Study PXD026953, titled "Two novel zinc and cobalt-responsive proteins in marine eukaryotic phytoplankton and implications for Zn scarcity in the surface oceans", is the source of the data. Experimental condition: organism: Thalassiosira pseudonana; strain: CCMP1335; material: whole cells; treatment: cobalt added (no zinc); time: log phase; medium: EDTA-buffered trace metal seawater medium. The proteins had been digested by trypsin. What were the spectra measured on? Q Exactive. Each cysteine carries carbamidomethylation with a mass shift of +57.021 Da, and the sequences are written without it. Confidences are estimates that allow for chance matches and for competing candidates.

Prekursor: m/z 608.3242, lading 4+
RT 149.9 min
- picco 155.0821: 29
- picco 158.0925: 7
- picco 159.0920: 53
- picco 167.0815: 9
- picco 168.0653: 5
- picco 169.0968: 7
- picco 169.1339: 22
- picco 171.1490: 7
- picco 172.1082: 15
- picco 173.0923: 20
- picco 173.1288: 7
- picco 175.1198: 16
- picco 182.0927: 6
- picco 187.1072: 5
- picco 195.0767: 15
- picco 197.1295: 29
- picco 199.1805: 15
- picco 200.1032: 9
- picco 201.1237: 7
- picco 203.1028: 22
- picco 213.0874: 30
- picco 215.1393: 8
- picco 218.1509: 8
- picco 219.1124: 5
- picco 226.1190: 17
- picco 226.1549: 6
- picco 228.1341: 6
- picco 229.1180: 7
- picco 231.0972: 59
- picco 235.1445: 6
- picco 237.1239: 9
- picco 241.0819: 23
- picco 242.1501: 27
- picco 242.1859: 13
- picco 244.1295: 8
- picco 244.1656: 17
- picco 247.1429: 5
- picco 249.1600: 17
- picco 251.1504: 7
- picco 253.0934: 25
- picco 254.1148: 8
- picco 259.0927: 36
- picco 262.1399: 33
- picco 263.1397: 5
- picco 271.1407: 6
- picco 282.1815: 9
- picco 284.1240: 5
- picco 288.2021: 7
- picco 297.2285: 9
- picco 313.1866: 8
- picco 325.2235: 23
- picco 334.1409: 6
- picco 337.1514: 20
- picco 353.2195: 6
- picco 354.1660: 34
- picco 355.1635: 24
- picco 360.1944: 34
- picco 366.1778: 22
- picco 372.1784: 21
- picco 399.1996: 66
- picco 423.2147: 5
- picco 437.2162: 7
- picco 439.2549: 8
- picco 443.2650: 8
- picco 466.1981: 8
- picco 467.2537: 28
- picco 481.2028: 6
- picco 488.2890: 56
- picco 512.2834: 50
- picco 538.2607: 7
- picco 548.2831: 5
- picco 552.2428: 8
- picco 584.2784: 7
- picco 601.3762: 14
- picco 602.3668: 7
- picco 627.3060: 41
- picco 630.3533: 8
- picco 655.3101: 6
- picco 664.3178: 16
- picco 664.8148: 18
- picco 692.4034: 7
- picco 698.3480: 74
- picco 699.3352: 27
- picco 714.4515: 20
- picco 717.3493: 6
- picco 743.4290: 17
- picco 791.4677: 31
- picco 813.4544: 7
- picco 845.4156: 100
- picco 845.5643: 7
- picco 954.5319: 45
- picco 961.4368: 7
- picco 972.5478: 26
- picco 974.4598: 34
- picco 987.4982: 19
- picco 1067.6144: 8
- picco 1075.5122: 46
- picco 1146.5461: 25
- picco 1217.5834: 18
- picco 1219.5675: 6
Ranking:
* EELLKPVYLQAATEFADLHDK (90%)
Mods: none | Chemical formula: C111H172N26O35 | Precursor mass error: +8.2 ppm | Matched intensity: 68% | Residues the ladder does not order: L4-Y8, L9-Q10, D20-K21
Annotated peaks:
internal AT-H2O	155.08
internal PV-CO	169.13
internal AT	173.09
internal PV	197.13
y3^2+	200.10
internal DL-CO	201.12
internal FA	219.11
internal KP	226.15
internal DL	229.12
a2	231.10
internal VY-CO	235.14
b2-H2O	241.08
internal LQ	242.15
internal LK	242.19
y2-H2O	244.13
internal LH	251.15
internal HD	253.09
b2	259.09
y2	262.14
internal VY	263.14
internal QAA	271.14
internal LQA	313.19
internal KPV	325.22
internal FAD	334.14
b3-H2O	354.17
internal PVY	360.19
internal DLH	366.18
b3	372.18
y3	399.20
y7^2+	423.21
internal ADLH	437.22
b4-H2O	467.25
internal DLHD	481.20
internal KPVY	488.29
y4	512.28
y9^2+	538.26
y5	627.31
y12-H2O^2+	664.32
y12-NH3^2+	664.81
b6-H2O	692.40
y6	698.35
b7-H2O	791.47
y7	845.42
b8-H2O	954.53
b8	972.55
y8	974.46
b9-H2O	1067.61
y9	1075.51
y10	1146.55
y11	1217.58